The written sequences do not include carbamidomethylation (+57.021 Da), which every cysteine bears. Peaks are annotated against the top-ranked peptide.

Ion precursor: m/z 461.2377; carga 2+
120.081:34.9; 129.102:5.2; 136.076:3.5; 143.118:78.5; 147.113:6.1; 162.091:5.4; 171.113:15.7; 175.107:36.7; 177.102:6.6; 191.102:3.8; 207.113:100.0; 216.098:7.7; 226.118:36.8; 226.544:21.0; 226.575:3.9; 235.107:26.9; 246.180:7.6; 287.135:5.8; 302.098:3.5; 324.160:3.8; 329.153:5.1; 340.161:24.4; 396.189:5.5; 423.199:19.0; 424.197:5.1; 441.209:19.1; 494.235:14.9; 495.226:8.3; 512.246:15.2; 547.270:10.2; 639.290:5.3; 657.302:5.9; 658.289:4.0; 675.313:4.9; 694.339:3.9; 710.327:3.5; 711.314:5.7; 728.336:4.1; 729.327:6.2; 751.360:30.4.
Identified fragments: y1+ +K at 147.113, y2+ +V at 246.180, y5+ +GDE at 547.270, y6+ +F at 694.339, y7+ +G at 751.360, b2+ +GI at 171.113, y1-H2O+ at 129.102, a2+ at 143.118, GDE internal at 302.098, F immonium at 120.081
Matches:
1. GIGFGDEVK - 0.99
Formula: C41H64N10O14 | Monoisotopic mass: 920.4603 Da | Precursor mass error: +0.5 ppm | Explained intensity: 32% | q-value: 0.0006 | Protein's organism: Fervidobacterium changbaicum | Precursor neutral mass: 920.461 Da

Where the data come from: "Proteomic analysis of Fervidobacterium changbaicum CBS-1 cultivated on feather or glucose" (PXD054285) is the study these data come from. This one is from Fervidobacterium changbaicum. Recorded for this sample: strain: CBS-1; genome: CP026721. Enzymatic digestion was performed using trypsin. Spectra from Orbitrap Exploris 480.